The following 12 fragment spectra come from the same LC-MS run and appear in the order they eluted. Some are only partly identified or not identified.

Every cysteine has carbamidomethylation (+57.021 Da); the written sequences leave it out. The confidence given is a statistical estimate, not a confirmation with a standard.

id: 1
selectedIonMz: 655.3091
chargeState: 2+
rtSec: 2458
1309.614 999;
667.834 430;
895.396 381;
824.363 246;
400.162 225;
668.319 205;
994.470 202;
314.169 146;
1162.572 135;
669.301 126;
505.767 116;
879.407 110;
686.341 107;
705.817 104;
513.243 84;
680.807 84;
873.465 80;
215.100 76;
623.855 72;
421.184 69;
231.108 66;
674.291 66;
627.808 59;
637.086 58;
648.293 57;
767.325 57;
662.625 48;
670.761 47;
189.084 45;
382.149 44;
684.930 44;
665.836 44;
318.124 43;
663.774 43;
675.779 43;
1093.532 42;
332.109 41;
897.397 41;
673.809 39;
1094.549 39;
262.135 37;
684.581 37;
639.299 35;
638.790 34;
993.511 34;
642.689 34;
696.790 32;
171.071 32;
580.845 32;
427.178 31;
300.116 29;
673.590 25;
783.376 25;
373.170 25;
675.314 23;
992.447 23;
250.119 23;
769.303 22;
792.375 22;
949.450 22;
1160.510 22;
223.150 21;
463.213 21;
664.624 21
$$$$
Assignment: SETLSDSIENSK (prob. 0.90)
Formula: C52H88N14O25
Calculated mass: 1308.6045 Da
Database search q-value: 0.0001
Identified fragments: 189.084 -> a2; 300.116 -> b3-H2O; 318.124 -> b3; 792.375 -> y7; 879.407 -> y8; 1093.532 -> y10; 1309.614 -> prec

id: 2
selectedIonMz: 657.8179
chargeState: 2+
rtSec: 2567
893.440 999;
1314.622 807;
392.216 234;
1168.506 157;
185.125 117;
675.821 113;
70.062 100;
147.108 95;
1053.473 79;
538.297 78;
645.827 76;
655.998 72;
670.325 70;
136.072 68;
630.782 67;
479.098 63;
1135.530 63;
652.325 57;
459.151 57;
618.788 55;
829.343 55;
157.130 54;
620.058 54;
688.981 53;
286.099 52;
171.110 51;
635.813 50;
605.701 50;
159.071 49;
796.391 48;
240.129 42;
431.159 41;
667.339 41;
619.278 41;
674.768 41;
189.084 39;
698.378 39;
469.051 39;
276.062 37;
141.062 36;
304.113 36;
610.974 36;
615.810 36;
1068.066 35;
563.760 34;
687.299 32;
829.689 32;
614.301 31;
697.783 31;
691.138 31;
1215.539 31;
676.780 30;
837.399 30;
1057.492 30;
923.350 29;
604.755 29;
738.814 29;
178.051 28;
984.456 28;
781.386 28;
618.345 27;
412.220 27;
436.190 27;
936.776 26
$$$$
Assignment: EKEFNELYDK (prob. 0.90)
Formula: C59H87N13O21
Calculated mass: 1313.6139 Da
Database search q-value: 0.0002
Identified fragments: 538.297 -> y4; 667.339 -> y5; 781.386 -> y6; 1053.473 -> b8; 1057.492 -> y8; 1168.506 -> b9

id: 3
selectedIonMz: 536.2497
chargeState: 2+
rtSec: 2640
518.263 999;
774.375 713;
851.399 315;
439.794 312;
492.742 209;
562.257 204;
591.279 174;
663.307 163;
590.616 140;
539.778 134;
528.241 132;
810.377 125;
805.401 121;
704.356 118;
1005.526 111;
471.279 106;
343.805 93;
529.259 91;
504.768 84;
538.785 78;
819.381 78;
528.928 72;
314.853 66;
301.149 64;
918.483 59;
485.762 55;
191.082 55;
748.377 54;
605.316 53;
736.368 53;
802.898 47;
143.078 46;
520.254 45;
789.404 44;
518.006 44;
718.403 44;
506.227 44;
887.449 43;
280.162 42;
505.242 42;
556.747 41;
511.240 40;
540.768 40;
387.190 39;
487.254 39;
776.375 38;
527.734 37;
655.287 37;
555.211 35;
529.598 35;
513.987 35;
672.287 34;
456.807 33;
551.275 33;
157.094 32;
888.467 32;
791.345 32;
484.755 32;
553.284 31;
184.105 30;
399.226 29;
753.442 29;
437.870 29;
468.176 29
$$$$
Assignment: FNFTGGSEGR (prob. 0.90)
Formula: C46H66N14O16
Calculated mass: 1070.4781 Da
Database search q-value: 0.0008
Identified fragments: 505.242 -> y5; 527.734 -> prec-NH3++; 562.257 -> y6; 663.307 -> y7; 810.377 -> y8

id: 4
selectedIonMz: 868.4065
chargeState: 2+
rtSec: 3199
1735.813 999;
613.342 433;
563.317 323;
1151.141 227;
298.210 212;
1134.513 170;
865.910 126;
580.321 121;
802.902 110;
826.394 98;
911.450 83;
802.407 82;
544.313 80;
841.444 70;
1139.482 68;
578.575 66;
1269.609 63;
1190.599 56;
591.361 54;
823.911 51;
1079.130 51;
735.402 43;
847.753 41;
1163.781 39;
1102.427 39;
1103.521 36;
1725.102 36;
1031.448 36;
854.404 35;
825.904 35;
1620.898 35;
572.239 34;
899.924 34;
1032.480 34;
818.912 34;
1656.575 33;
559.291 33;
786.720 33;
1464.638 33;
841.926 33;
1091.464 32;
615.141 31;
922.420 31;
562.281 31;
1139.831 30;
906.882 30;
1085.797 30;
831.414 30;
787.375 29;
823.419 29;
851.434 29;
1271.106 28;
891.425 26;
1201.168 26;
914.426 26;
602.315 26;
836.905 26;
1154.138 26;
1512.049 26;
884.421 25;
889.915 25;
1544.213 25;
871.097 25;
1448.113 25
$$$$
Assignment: EALDGFASDVEPQTEK (prob. 0.60) or another sequence or form (prob. 0.40)
Identified fragments: 602.315 -> y5; 1032.480 -> y9; 1103.521 -> y10; 1134.513 -> b11; 1735.813 -> prec

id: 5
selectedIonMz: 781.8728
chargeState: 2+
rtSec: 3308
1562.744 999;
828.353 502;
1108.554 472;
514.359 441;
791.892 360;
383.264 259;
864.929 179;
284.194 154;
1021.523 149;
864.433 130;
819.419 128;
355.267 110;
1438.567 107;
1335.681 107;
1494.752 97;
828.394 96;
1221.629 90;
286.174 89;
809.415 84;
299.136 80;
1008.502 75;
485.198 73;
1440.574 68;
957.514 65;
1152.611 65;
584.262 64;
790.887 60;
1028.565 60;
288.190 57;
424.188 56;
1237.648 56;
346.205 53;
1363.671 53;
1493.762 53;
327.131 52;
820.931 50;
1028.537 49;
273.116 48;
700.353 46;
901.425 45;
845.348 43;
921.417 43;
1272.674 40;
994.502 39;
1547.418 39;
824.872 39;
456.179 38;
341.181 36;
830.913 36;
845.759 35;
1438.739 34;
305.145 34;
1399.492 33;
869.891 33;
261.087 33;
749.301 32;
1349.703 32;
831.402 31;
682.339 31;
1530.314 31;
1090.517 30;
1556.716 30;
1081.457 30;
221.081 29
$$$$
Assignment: YYEVEQYEQALK (prob. 0.90)
Formula: C72H103N15O24
Calculated mass: 1561.7300 Da
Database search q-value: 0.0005
Identified fragments: 299.136 -> a2; 327.131 -> b2; 456.179 -> b3; 700.353 -> y11++; 1008.502 -> y8; 1562.744 -> prec

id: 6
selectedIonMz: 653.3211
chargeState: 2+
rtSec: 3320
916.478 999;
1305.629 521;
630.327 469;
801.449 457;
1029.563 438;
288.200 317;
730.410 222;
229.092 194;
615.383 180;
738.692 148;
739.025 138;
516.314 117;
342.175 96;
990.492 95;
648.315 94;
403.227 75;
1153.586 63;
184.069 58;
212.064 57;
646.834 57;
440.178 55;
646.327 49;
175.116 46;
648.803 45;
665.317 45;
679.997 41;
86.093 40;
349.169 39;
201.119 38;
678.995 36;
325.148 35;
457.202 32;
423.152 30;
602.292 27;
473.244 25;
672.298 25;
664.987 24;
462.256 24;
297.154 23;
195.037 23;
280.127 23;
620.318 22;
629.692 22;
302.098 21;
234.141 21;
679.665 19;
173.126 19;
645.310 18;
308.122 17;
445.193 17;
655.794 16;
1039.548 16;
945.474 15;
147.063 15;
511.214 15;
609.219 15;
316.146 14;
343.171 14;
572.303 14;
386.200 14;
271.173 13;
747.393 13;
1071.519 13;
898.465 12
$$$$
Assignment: SDIENVWIDSK (prob. 0.90)
Formula: C57H88N14O21
Calculated mass: 1304.6248 Da
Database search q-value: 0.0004
Identified fragments: 86.093 -> imm. L/I; 234.141 -> y2; 316.146 -> b3; 349.169 -> y3; 445.193 -> b4; 462.256 -> y4; 630.327 -> y5-H2O; 747.393 -> y6; 990.492 -> y8; 1305.629 -> prec

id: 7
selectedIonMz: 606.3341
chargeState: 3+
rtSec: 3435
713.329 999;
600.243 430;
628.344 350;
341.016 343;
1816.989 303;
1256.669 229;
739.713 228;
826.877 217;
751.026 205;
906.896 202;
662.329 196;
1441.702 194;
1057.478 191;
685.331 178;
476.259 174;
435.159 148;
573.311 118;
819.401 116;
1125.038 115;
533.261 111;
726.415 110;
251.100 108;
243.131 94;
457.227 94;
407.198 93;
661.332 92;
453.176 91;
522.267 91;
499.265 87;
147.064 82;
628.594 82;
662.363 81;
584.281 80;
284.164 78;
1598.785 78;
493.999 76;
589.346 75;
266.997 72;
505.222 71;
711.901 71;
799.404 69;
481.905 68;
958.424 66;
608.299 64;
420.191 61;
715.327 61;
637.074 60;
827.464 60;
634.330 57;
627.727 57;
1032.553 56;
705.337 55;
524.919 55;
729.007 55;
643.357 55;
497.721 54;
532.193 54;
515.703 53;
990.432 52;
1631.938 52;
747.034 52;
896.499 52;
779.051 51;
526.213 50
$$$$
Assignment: VAEKPLFEFINEKPR (prob. 0.60) or another sequence or form (prob. 0.40)
Identified fragments: 573.311 -> y14+++; 643.357 -> y5; 896.499 -> b8-H2O; 1032.553 -> y8; 1816.989 -> prec

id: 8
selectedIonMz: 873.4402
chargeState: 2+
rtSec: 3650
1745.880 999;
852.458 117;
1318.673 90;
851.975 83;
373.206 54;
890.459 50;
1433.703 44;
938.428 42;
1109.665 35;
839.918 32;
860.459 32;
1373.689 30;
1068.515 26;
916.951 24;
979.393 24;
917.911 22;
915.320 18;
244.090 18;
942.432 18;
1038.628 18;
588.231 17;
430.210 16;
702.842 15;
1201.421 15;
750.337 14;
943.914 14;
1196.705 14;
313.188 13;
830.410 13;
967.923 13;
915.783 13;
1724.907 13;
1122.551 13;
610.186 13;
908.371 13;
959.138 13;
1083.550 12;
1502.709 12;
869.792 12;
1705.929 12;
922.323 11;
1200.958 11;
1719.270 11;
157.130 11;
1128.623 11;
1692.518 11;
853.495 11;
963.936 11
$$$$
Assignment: AIQDPVWGYTEIPEK (prob. 0.90)
Formula: C81H120N18O25
Calculated mass: 1744.8672 Da
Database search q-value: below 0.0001
Identified fragments: 313.188 -> b3; 373.206 -> y3; 1122.551 -> y9; 1318.673 -> y11; 1373.689 -> b12; 1433.703 -> y12; 1745.880 -> prec

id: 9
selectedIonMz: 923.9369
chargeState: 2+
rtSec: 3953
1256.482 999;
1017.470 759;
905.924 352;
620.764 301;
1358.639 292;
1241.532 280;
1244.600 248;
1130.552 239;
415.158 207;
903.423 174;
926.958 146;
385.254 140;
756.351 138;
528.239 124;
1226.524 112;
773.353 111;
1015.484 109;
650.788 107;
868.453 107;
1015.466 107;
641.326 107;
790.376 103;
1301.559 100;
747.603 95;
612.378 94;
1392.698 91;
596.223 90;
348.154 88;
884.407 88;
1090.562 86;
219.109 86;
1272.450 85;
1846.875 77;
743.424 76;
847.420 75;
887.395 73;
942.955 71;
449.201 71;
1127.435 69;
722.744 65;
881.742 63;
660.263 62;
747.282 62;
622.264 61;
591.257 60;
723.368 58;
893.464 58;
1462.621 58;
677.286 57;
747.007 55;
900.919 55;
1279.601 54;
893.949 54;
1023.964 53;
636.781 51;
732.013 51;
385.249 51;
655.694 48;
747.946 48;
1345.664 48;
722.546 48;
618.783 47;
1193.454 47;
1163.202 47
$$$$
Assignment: AEDSVNDEMLMNIPLR (prob. 0.90)
Formula: C76H127N21O28S2
Calculated mass: 1845.8601 Da
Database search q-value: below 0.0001
Identified fragments: 385.254 -> y3; 612.378 -> y5; 743.424 -> y6; 1345.664 -> y11; 1462.621 -> b13; 1846.875 -> prec

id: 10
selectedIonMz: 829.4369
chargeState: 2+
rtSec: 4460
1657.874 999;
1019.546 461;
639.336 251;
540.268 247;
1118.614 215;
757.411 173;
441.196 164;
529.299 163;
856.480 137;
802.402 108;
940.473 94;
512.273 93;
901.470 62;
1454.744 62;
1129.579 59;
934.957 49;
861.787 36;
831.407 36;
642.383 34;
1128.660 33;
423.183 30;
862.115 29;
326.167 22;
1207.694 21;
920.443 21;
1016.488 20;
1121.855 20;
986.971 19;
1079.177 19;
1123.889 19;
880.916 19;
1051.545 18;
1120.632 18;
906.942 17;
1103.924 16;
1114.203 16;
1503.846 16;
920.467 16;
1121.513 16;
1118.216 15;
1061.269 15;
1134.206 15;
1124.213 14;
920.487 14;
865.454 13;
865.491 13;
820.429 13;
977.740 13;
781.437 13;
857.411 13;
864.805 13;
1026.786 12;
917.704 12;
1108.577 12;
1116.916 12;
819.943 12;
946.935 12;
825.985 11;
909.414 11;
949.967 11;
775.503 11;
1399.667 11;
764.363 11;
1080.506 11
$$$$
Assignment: [Gln->pyro-Glu]-QLTDVVYVDLPEVGK (prob. 0.99)
Formula: C76H120N16O25
Calculated mass: 1656.8611 Da
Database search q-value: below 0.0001
Identified fragments: 441.196 -> b4; 512.273 -> y5-NH3; 529.299 -> y5; 540.268 -> b5; 639.336 -> b6; 642.383 -> y6; 757.411 -> y7; 802.402 -> b7; 820.429 -> prec-H2O++; 856.480 -> y8; 901.470 -> b8; 1016.488 -> b9; 1019.546 -> y9; 1118.614 -> y10; 1129.579 -> b10; 1454.744 -> b13; 1657.874 -> prec

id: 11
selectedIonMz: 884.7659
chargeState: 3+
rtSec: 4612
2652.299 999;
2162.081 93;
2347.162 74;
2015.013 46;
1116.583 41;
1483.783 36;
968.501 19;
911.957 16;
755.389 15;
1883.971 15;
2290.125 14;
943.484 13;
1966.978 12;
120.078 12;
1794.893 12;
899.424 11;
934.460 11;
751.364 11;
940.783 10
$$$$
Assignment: GTFGQFMDFIYTKPTIAEDTIEK (prob. 0.90)
Formula: C122H182N26O38S
Calculated mass: 2651.2829 Da
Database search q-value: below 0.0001
Identified fragments: 1116.583 -> y10; 1883.971 -> y16; 2015.013 -> y17; 2162.081 -> y18; 2290.125 -> y19; 2347.162 -> y20; 2652.299 -> prec

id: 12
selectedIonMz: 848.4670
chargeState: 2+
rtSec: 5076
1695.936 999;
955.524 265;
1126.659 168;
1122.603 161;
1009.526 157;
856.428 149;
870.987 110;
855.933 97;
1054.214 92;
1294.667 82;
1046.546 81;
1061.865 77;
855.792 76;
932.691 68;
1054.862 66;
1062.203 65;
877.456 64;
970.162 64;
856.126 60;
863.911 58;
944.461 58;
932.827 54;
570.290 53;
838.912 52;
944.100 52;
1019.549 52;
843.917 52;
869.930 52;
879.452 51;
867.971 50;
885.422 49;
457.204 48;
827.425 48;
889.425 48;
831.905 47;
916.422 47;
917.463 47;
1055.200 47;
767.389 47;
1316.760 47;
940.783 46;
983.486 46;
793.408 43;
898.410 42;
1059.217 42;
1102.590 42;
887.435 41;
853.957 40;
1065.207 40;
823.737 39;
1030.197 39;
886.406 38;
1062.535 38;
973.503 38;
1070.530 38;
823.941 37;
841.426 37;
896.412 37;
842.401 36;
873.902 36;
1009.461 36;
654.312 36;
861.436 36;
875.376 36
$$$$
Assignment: AAENALPDLITMLVPK (prob. 0.60) or another sequence or form (prob. 0.40)
Identified fragments: 457.204 -> b5; 570.290 -> b6; 877.456 -> b9-H2O; 1126.659 -> y10; 1695.936 -> prec

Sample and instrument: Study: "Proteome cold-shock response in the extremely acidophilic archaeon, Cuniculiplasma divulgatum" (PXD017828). This sample is of Cuniculiplasma divulgatum origin. The sample: strain: S5 (JCM 30642T); material: cells; medium: modified DSMZ medium 88. The protease used was trypsin.